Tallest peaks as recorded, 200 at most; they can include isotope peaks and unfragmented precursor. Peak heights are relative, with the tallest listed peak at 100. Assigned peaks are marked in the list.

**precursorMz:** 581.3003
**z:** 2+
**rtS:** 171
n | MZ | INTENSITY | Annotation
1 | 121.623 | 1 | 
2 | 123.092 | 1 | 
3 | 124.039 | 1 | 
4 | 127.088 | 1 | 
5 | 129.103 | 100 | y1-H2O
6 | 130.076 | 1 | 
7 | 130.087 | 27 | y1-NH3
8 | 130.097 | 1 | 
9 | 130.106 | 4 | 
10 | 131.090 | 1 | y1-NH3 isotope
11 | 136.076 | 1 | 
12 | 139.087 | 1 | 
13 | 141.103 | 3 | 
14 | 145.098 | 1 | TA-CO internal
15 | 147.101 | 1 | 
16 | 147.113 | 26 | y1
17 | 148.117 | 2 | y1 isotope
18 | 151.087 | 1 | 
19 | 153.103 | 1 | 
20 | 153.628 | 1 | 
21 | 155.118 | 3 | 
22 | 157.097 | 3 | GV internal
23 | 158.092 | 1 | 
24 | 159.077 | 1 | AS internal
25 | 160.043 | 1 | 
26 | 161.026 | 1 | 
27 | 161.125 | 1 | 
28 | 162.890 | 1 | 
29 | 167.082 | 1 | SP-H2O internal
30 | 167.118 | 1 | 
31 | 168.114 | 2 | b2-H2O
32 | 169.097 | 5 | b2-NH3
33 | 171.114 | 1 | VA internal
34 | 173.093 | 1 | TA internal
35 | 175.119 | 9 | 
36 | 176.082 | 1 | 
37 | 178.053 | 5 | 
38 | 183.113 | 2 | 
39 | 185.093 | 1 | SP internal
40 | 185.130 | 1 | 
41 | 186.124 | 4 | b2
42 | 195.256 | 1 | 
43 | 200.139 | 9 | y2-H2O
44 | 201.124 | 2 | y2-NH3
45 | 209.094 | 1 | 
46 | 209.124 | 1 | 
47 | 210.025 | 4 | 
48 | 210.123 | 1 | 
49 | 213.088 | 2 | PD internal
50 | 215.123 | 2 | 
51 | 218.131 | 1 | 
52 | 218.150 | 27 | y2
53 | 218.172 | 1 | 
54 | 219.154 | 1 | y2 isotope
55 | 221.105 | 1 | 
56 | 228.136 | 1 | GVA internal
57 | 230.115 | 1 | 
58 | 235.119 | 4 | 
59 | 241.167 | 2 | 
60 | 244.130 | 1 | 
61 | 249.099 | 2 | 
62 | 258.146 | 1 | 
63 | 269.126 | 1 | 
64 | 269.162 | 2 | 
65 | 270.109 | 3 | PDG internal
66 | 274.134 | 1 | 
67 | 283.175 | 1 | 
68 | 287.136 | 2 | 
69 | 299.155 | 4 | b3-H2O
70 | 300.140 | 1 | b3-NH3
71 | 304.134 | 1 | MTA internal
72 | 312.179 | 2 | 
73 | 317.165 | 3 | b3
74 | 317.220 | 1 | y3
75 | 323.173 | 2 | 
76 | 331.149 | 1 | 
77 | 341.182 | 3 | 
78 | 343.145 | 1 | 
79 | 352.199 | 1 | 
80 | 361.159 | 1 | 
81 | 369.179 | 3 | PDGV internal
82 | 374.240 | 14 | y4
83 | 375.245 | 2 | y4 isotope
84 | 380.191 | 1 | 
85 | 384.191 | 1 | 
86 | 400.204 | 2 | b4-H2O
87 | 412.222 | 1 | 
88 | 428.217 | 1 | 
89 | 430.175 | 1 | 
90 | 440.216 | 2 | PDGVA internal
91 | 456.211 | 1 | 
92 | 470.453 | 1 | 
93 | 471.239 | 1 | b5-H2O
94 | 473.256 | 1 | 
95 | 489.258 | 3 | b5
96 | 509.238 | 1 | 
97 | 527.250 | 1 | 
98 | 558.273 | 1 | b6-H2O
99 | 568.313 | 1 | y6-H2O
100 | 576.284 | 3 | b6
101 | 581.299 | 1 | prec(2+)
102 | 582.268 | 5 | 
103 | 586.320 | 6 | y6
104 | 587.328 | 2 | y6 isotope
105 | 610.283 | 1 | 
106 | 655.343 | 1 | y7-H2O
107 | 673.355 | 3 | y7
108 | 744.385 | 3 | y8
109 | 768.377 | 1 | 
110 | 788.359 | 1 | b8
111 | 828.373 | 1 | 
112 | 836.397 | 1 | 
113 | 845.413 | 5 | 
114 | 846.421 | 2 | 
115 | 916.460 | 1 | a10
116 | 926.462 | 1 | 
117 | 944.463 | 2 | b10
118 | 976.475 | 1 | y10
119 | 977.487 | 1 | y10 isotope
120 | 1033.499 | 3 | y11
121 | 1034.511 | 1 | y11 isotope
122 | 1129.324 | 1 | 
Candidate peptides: {"KGMTASPDGVAK": 0.99}
Calculated mass: 1160.5860 Da; Error: +0.1 ppm; Intensity explained: 73%; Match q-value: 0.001; Residues the ladder does not order: P7-D8

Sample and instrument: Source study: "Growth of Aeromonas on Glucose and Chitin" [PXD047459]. Species listed for the study: Aeromonas bestiarum and Aeromonas rivuli. Sample conditions: strain: DSM 13956; material: culture supernatant (secretome); medium: M9 minimal medium with amorphous chitin 0.5 g/L. Proteolytic enzyme: trypsin. The mass spectrometer used was Q Exactive HF, with HCD as the fragmentation method.